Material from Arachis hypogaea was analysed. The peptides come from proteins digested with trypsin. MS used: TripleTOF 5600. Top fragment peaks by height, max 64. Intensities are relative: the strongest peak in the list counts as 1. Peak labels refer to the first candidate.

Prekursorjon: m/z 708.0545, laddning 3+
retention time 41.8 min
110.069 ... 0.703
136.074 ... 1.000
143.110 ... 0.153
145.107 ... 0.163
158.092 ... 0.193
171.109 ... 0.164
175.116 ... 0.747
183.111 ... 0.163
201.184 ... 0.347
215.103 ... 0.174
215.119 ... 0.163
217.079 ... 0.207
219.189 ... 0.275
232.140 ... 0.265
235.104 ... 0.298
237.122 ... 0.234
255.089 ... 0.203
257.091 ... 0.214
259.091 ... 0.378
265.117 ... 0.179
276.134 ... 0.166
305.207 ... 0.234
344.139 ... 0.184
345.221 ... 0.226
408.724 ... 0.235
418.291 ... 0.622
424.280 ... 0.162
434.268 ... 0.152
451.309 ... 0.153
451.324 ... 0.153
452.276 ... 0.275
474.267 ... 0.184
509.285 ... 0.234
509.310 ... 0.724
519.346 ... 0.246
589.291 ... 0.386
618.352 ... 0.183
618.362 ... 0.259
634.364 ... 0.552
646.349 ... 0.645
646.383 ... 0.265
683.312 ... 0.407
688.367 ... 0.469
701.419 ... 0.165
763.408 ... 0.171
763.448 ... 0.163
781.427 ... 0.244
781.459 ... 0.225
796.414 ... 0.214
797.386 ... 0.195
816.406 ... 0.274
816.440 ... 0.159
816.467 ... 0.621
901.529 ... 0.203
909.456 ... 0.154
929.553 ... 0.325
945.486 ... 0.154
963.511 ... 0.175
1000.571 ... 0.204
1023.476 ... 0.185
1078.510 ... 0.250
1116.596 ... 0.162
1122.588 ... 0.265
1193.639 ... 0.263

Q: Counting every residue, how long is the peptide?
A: 16 residues long.

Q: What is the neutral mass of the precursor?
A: 2121.142 Da, obtained as 3 × (m/z − 1.00728).

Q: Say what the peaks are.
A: imm. H at 110.07; imm. Y at 136.07; y1-17 at 158.09; y1 at 175.12; a1 at 424.28; b1 at 452.28; b2 at 509.31; a3 at 618.36; b3 at 646.35; y5 at 683.31; b5 at 816.47; y7 at 909.46; b6 at 929.55; b7 at 1000.57; y9 at 1122.59; y10 at 1193.64

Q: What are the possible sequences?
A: [iTRAQ8plex]-FGHLGLAVNLITYEDR (confidence 0.99)

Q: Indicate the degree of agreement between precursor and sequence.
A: The deviation from the calculated m/z of 708.0581 is -5.1 ppm.

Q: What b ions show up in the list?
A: b1, b2, b3, b5, b6 and b7.

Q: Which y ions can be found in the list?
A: y1, y5, y7, y9 and y10.